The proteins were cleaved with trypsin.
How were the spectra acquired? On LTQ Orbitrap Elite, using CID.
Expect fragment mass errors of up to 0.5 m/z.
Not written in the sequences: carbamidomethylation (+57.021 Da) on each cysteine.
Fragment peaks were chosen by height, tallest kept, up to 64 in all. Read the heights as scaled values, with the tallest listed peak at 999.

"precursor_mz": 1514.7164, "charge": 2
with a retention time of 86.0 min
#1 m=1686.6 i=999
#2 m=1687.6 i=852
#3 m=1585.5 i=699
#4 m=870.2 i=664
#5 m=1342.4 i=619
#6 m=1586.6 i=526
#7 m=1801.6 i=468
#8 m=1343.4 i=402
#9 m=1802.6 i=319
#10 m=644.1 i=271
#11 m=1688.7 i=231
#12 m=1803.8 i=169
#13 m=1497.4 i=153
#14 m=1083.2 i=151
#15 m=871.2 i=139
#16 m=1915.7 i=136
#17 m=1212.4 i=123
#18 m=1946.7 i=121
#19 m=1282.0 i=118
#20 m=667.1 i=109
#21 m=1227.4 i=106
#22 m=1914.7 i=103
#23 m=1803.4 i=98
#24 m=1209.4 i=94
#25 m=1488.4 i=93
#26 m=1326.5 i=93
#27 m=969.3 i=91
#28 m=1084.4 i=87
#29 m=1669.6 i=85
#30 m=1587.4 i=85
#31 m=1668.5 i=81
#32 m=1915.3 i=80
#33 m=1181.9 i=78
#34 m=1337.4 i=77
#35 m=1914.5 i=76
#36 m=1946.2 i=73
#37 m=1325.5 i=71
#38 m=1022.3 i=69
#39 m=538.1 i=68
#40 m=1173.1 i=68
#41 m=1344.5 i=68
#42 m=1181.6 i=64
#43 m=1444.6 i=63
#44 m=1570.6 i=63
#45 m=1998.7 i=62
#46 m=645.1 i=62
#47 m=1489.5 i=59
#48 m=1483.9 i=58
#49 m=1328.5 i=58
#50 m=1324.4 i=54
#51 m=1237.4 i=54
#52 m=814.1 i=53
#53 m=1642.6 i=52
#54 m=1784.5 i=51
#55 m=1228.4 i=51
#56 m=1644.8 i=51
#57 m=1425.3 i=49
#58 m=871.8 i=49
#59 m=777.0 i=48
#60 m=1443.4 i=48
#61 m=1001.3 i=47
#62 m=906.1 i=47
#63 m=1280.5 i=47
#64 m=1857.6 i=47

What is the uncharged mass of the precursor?
Result 3027.418 Da; calc: (m/z − 1.00728) × 2.

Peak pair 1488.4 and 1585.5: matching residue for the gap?
A difference of 97.1 is observed; it matches proline (P), residue mass 97.1.

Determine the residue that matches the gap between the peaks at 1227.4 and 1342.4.
The match is aspartate (D): gap 115.0, residue mass 115.0.

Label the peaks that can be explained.
538.1 (b5), 644.1 (y6), 645.1 (y6 M+1), 667.1 (b6), 814.1 (b7), 870.2 (y8), 871.2 (b8), 969.3 (y9), 1083.2 (y10), 1084.4 (y10 M+1), 1181.6 (y21++), 1209.4 (b11-H2O), 1212.4 (y11), 1227.4 (b11), 1228.4 (b11 M+1), 1282.0 (y23++), 1324.4 (b12-H2O), 1342.4 (b12), 1343.4 (b12 M+1), 1425.3 (b13-H2O), 1443.4 (b13), 1488.4 (y13), 1489.5 (y13 M+1), 1585.5 (y14), 1586.6 (y14 M+1), 1668.5 (y15-H2O), 1686.6 (y15), 1687.6 (y15 M+1), 1801.6 (y16), 1802.6 (y16 M+1), 1914.7 (y17)

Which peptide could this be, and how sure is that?
[-17.0265]-QQVQAEFGDKIDTPYLENVPEGPDAER - secure, 99%

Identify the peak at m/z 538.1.
The signal at m/z 538.1 is annotated b5: the first 5 residues (QQVQA), charge 1+.